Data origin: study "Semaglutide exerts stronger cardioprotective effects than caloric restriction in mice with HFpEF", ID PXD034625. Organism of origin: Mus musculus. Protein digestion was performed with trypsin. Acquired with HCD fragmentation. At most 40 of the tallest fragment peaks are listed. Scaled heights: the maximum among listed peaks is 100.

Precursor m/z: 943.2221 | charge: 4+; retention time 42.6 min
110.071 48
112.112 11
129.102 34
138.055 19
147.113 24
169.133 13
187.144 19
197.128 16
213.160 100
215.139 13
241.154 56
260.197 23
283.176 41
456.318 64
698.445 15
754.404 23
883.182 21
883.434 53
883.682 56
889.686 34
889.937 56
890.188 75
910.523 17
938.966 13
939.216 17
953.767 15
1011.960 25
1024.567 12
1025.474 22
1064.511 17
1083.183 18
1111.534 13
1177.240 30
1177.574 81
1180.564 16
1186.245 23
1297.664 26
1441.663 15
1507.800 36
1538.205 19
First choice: none found
Measured neutral mass: 3768.859 Da